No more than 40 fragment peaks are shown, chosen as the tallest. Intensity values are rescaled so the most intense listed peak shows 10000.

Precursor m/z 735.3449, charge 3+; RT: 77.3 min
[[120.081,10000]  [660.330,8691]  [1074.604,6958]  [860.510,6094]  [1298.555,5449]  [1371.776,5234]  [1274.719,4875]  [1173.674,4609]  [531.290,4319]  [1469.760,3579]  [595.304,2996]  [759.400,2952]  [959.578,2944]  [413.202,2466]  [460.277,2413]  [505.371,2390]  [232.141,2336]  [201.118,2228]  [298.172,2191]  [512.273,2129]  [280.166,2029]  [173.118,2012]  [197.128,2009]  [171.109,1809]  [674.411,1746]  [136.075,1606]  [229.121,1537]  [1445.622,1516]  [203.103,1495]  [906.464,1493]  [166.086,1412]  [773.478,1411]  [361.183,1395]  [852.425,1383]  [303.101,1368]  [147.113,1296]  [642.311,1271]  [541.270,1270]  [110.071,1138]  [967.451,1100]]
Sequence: [Acetyl]-MEVVTHIDESDFVEAVEGR
How sure: 99%
PTMs: acetylation on the N-terminus
Formula: C94H146N24O35S
Mass error: +1.2 ppm
Intensity explained: 39%
Precursor neutral mass: 2203.013 Da
Residues the ladder does not order: M1-E2, V3-I7, E9-D11, A15-V16, G18-R19
Identified fragments:
  120.081 immonium F
  660.330 y6
  1298.555 b11
  531.290 y5
  759.400 y7
  232.141 y2
  1445.622 b12
  906.464 y8
  361.183 y3
  852.425 b7
  303.101 b2
  642.311 y6-H2O
  110.071 immonium H
  967.451 b8

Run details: Digest: trypsin.